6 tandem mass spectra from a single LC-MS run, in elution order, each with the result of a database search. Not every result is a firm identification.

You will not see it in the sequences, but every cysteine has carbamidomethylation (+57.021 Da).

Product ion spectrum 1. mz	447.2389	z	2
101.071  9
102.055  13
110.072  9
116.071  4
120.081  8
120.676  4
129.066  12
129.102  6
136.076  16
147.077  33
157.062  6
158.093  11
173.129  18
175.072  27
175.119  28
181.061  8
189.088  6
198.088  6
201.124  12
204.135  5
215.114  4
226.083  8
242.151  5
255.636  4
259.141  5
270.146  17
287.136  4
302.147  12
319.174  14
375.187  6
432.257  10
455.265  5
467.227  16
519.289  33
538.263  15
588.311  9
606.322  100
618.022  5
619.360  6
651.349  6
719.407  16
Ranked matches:
- SSISSISGR: confident, 99%
Intensity explained: 66% | Bond coverage: 6 of 8 | Taxon: Homo sapiens
Explained peaks: {"a2": 147.077, "b2-H2O": 157.062, "y1-NH3": 158.093, "SI-CO internal": 173.129, "b2": 175.072, "y1": 175.119, "SI internal": 201.124, "y2-NH3": 215.114, "b3-H2O": 270.146, "y3-NH3": 302.147, "y3": 319.174, "b4": 375.187, "y4": 432.257, "y5": 519.289, "y6-H2O": 588.311, "y6": 606.322, "y7": 719.407}

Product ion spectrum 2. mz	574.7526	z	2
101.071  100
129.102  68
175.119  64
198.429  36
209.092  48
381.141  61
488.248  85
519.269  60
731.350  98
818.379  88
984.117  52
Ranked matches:
- DSQSPDSAWR: probable, 90%
Intensity explained: 54% | Bond coverage: 4 of 9
Explained peaks: {"Q immonium": 101.071, "y1": 175.119, "y4": 519.269, "y6": 731.350, "y7": 818.379}

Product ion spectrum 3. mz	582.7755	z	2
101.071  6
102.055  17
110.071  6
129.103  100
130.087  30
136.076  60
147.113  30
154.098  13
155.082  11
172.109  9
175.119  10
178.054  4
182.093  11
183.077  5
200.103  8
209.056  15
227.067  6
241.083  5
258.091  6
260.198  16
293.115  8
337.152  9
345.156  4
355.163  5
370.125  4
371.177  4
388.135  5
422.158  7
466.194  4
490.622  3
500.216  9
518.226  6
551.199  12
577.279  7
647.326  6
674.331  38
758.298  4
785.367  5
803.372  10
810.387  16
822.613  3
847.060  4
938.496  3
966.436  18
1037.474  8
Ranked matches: no reliable match

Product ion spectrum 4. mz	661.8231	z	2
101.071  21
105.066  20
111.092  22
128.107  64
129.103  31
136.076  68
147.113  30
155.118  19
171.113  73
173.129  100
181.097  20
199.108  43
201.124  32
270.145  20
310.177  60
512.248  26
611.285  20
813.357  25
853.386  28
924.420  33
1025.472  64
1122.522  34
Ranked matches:
- VTPTANQWDYK: confident, 99%
Intensity explained: 82% | Bond coverage: 7 of 10 | Taxon: Homo sapiens
Explained peaks: {"Q immonium": 101.071, "y1-H2O": 129.103, "Y immonium": 136.076, "y1": 147.113, "TP-CO internal": 171.113, "a2": 173.129, "TP-H2O internal": 181.097, "TP internal": 199.108, "b2": 201.124, "PTA internal": 270.145, "y2": 310.177, "PTANQ internal": 512.248, "y4": 611.285, "y6": 853.386, "y7": 924.420, "y8": 1025.472, "y9": 1122.522}

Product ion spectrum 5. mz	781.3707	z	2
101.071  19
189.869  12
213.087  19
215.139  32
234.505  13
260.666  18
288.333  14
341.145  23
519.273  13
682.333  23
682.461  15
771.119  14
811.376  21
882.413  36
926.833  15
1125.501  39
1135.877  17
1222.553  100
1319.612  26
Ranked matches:
- ELPPDQAEYCIAR: confident, 99%
Intensity explained: 75% | Bond coverage: 7 of 12
Explained peaks: {"Q immonium": 101.071, "PD internal": 213.087, "a2": 215.139, "PDQ internal": 341.145, "y4": 519.273, "y5": 682.333, "y6": 811.376, "y7": 882.413, "y9": 1125.501, "y10": 1222.553, "y11": 1319.612}

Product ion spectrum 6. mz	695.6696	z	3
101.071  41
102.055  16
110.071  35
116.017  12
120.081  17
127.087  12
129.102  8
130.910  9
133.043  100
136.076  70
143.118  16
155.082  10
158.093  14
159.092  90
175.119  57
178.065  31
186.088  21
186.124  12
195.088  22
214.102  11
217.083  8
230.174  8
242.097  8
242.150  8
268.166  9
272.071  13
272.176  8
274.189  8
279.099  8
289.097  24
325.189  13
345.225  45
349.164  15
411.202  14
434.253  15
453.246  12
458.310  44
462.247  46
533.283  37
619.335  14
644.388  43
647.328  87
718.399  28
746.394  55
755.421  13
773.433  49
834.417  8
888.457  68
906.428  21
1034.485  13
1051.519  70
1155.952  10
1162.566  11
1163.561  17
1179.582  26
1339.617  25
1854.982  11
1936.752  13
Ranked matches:
- HGPGLANVCQYDEWIAVR: confident, 99%
Intensity explained: 85% | Bond coverage: 15 of 17 | Taxon: Homo sapiens
Explained peaks: {"Q immonium": 101.071, "E immonium": 102.055, "H immonium": 110.071, "GP-CO internal": 127.087, "C(cam) immonium": 133.043, "Y immonium": 136.076, "GP internal": 155.082, "y1-NH3": 158.093, "W immonium": 159.092, "y1": 175.119, "AN internal": 186.088, "b2": 195.088, "GLA internal": 242.150, "PGL internal": 268.166, "y2": 274.189, "YD internal": 279.099, "CQ internal": 289.097, "GPGL internal": 325.189, "y3": 345.225, "b4": 349.164, "a5": 434.253, "PGLAN internal": 453.246, "y4": 458.310, "b5": 462.247, "b6": 533.283, "a7": 619.335, "y5": 644.388, "b7": 647.328, "a8": 718.399, "b8": 746.394, "y6-H2O": 755.421, "y6": 773.433, "y7": 888.457, "b9": 906.428, "b10": 1034.485, "y8": 1051.519, "y9-NH3": 1162.566, "y9": 1179.582, "y10": 1339.617}

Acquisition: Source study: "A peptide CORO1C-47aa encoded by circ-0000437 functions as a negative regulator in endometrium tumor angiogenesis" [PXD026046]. The sample derives from Homo sapiens. Sample conditions: strain: Ishikawa; material: cells; treatment: anti-HA immunoprecipitation. The proteins were cleaved with trypsin. Precursors were fragmented using HCD; instrument: LTQ Orbitrap Elite.